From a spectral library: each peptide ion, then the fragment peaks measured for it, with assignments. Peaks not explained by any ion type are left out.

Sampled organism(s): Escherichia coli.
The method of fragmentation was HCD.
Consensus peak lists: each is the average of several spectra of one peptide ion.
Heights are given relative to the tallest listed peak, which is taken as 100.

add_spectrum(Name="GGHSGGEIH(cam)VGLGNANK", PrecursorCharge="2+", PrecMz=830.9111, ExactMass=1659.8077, ms2=[(129.102,32.1,"y1-H2O"),(234.098,41.3,"b3-H2O"),(252.109,99.9,"b3"),(261.155,41.0,"y2"),(332.192,17.0,"y3"),(503.256,46.8,"y5"),(582.225,46.7,"b7"),(673.362,100.0,"y7"),(695.310,36.3,"b8"),(772.430,41.8,"y8"),(822.403,17.9,"parent-NH3²⁺"),(889.390,56.7,"b9"),(966.510,44.8,"y9"),(988.456,46.5,"b10"),(1322.678,29.9,"y13"),(1409.705,36.1,"y14")])
Est. probability: 0.99